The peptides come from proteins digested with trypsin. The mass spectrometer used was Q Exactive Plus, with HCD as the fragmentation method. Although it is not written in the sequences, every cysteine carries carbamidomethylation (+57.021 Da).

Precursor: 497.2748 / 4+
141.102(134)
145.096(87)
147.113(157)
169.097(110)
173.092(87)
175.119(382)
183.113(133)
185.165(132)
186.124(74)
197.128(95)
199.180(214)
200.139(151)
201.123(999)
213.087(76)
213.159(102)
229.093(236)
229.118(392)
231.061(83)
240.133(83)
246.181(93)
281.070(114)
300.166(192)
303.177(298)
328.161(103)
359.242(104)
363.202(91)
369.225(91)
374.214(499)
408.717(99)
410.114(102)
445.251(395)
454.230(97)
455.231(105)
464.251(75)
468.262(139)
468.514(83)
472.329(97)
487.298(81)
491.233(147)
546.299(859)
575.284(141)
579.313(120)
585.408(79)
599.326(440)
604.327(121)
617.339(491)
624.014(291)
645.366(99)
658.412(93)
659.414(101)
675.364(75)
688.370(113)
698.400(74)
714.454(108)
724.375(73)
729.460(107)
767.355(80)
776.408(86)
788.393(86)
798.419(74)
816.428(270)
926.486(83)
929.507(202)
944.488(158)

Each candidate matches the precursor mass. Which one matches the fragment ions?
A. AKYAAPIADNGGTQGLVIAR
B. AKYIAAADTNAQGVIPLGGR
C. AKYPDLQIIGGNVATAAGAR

Option C. Matched b and y ion counts: 4 for A, 3 for B and 14 for C.

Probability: 99%
What each peak is: 145.096 (AT-CO internal), 173.092 (AT internal), 175.119 (y1), 183.113 (b2-NH3), 200.139 (b2), 201.123 (DL-CO internal), 213.087 (PD internal), 229.093 (GGN internal), 229.118 (DL internal), 300.166 (y7-H2O++), 303.177 (y3), 328.161 (GGNV internal), 363.202 (b3), 374.214 (y4), 408.717 (b7++), 445.251 (y5), 454.230 (PDLQ internal), 546.299 (y6), 575.284 (b5), 599.326 (y7-H2O), 617.339 (y7), 688.370 (b6), 698.400 (y8-H2O), 798.419 (b7-H2O), 816.428 (b7), 926.486 (y11-H2O), 929.507 (b8), 944.488 (y11)